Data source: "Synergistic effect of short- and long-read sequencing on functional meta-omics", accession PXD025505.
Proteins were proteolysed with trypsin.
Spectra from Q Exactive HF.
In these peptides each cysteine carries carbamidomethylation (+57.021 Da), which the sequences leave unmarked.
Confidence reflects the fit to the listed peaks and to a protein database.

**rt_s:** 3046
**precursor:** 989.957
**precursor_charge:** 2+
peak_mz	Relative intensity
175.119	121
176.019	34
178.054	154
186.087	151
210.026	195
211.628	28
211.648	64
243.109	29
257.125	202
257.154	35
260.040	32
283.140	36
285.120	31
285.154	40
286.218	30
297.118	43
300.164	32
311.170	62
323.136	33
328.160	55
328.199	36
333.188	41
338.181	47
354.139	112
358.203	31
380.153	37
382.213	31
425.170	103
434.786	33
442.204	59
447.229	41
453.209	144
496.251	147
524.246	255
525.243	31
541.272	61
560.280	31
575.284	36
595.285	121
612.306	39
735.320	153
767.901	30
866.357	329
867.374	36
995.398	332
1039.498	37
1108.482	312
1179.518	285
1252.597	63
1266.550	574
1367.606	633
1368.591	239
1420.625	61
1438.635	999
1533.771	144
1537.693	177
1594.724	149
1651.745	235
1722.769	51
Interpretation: AANAGGVATSALEMCQNSAR
ID confidence: 0.99
Formula: C77H131N27O30S2
Cleavages seen: 16 of 19
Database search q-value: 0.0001
Measured neutral mass: 1977.899 Da
Peak assignments: 175.119 (y1), 333.188 (y3), 447.229 (y4), 575.284 (y5), 735.320 (y6), 866.357 (y7), 995.398 (y8), 1108.482 (y9), 1179.518 (y10), 1266.550 (y11), 1367.606 (y12), 1438.635 (y13), 1537.693 (y14), 1594.724 (y15), 1651.745 (y16), 1722.769 (y17), 257.125 (b3), 328.160 (b4), 442.204 (b6), 541.272 (b7), 612.306 (b8), 1420.625 (y13-18), 425.170 (b6-17), 524.246 (b7-17), 595.285 (b8-17), 300.164 (a4), 186.087 (int(AN)), 243.109 (int(QN)), 285.154 (int(AGGV))